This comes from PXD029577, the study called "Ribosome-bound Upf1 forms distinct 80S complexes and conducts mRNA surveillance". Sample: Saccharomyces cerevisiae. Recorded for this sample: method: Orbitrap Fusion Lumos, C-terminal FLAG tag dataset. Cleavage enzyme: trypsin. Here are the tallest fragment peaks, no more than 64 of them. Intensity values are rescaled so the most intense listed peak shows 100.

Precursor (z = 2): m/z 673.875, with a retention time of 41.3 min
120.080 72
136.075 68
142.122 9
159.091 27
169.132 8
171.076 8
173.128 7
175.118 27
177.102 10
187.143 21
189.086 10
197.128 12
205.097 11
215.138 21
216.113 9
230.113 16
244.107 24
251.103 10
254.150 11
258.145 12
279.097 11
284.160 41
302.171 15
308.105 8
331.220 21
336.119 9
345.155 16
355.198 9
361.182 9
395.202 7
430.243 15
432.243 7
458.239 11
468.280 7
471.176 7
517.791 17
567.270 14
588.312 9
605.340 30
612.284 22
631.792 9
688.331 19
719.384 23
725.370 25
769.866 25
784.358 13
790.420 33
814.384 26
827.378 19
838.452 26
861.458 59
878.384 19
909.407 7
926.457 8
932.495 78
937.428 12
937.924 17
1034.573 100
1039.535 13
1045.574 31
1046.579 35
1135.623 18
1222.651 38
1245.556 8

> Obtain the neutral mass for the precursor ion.
1345.735 Da = 2 × (m/z − 1.00728).

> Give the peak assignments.
- 136.075: immonium Y
- 171.076: b2-H2O
- 175.118: y1
- 189.086: b2
- 284.160: b3-H2O
- 302.171: b3
- 395.202: y3
- 458.239: y9-NH3^2+
- 468.280: b5-H2O
- 588.312: y5-NH3
- 605.340: y5
- 719.384: y6
- 790.420: y7
- 861.458: y8
- 932.495: y9
- 1045.574: y10
- 1046.579: y10 13C

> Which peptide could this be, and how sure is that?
{"TSILAAANPLYGR": 0.99}

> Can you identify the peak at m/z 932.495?
The ion at m/z 932.495 is y9, corresponding to the last 9 residues (AAANPLYGR), charge 1+.